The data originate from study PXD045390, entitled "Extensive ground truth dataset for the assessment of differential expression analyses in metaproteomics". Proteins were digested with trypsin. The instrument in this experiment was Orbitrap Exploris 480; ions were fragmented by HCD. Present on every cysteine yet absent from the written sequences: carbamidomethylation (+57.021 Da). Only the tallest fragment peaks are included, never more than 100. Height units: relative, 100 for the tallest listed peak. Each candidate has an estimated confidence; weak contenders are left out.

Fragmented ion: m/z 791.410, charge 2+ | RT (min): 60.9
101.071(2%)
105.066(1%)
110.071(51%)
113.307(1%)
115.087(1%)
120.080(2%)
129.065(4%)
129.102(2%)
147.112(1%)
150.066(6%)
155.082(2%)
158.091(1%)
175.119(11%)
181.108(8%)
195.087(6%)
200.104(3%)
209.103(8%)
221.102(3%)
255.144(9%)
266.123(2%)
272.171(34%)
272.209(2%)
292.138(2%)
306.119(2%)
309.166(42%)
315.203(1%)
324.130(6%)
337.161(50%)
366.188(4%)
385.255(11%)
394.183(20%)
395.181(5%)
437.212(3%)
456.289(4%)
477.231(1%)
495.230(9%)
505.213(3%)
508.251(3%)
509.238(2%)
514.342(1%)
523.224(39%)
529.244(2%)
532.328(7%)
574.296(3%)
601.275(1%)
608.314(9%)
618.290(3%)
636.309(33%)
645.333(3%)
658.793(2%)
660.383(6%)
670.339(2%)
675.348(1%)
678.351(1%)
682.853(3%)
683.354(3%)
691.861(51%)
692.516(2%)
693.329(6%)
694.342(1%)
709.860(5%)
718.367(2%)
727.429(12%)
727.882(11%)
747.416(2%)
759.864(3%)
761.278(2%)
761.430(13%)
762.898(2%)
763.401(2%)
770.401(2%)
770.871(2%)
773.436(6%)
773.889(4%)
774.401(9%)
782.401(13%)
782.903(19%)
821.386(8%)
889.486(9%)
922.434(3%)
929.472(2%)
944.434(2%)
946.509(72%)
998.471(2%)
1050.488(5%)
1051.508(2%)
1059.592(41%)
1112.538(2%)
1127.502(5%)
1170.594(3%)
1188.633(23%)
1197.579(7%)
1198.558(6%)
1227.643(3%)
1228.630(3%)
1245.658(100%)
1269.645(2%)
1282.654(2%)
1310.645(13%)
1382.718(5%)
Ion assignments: [(175.12, "y1"), (272.17, "y2"), (385.26, "y3"), (532.33, "y4"), (660.38, "y5"), (761.43, "y6"), (889.49, "y7"), (946.51, "y8"), (1059.59, "y9"), (1188.63, "y10"), (1245.66, "y11"), (1382.72, "y12"), (691.86, "y12^2"), (762.90, "y14^2"), (129.07, "b2"), (200.10, "b3"), (337.16, "b4"), (394.18, "b5"), (523.22, "b6"), (636.31, "b7"), (693.33, "b8"), (821.39, "b9"), (922.43, "b10"), (1050.49, "b11"), (1310.65, "b13"), (158.09, "y1-NH3"), (255.14, "y2-NH3"), (1227.64, "y11-H2O"), (1228.63, "y11-NH3"), (682.85, "y12-H2O^2"), (683.35, "y12-NH3^2"), (718.37, "y13-H2O^2"), (505.21, "b6-H2O"), (101.07, "a2"), (309.17, "a4"), (366.19, "a5"), (495.23, "a6"), (608.31, "a7"), (1282.65, "a13"), (782.40, "precursor-H2O^2"), (782.90, "precursor-NH3^2"), (181.11, "int AH-CO"), (195.09, "int HG"), (209.10, "int AH"), (266.12, "int AHG"), (306.12, "int HGE-H2O"), (324.13, "int HGE"), (437.21, "int HGEI"), (110.07, "immonium H"), (120.08, "immonium F"), (763.40, "y14^2 isotope")]
Ranking:
1. GAAHGEIGQTQFLPR, probability 0.99
Modifications: none
Calculated mass: 1580.8059 Da
Share of listed intensity explained: 84%
Neutral mass: 1580.805 Da